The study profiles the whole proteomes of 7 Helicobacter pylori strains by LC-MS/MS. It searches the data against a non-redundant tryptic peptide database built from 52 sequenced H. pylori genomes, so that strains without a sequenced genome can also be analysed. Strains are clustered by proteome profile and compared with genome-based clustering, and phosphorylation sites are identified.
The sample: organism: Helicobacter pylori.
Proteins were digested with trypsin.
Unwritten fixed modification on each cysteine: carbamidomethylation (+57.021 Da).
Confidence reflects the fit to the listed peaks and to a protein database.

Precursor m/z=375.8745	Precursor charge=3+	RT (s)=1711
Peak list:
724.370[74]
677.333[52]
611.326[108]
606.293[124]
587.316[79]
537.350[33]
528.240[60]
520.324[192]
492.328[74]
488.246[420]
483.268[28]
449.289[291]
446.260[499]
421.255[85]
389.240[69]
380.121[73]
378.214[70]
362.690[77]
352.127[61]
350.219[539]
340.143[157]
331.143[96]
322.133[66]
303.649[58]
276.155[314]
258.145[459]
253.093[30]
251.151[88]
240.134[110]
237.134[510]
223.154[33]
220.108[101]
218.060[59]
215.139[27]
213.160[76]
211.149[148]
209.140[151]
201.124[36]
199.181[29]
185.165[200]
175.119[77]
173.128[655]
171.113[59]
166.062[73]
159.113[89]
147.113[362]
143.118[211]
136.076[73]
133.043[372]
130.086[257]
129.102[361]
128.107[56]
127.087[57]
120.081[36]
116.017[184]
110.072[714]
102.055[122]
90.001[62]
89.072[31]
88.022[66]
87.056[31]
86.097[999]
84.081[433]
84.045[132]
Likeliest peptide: VHLVACGIEK (99%)
Formula: C49H84N14O14S; Explained intensity: 71%; Backbone bonds with an ion: 8 of 9; From protein: Carbon-nitrogen hydrolase family protein (HGK51_01585, A0ABD7CB51); Position in protein: 97-106; Organism: Helicobacter pylori; Residues whose order the peaks leave open: V1-H2
Ion assignments: 84.05 imm(E-18); 84.08 imm(K-17); 86.10 imm(L/I); 102.06 imm(E); 110.07 imm(H); 129.10 y1-18; 130.09 y1-17; 133.04 imm(C(cam)); 143.12 int. VA-28; 147.11 y1; 171.11 int. VA; 185.17 int. LV-28; 209.14 a2; 213.16 int. LV; 218.06 int. CG; 223.15 int. HL-28; 237.13 b2; 251.15 int. HL; 258.15 y2-18; 276.16 y2; 303.65 y5(2+); 331.14 int. VAC; 350.22 b3; 389.24 y3; 421.26 int. HLVA; 446.26 y4; 449.29 b4; 492.33 a5; 520.32 b5; 606.29 y5; 677.33 y6